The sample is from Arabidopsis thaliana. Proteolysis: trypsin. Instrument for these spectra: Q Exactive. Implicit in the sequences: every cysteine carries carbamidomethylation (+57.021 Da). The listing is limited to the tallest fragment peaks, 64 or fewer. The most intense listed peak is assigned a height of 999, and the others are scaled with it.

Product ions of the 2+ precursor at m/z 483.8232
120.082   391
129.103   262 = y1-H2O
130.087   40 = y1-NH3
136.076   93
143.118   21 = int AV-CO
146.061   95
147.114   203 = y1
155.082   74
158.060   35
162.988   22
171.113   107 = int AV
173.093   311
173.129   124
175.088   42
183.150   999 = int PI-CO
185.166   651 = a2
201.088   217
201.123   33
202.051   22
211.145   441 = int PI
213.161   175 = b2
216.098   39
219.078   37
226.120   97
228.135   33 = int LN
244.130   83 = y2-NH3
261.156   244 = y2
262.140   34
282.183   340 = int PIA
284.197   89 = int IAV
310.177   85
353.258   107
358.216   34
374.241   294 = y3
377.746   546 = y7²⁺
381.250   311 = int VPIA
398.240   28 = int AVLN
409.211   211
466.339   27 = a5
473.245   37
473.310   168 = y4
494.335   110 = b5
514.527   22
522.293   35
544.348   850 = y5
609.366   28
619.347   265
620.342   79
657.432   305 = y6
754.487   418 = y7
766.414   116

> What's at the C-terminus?
K, lysine.

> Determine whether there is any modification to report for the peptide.
None.

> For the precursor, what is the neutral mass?
It is 965.632 Da, since (m/z − 1.00728) × 2 gives that value.

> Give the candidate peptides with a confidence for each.
LVPIAVLNK, probability 0.99

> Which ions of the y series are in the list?
y1, y2, y3, y4, y5, y6 and y7.

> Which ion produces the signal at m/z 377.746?
m/z 377.746, ion y7²⁺, the last 7 residues (PIAVLNK), charge 2+.

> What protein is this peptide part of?
Tripeptidyl-peptidase 2 (TPP2, F4JVN6), residues 904 to 912; the same sequence is also encoded elsewhere (other genes: 3).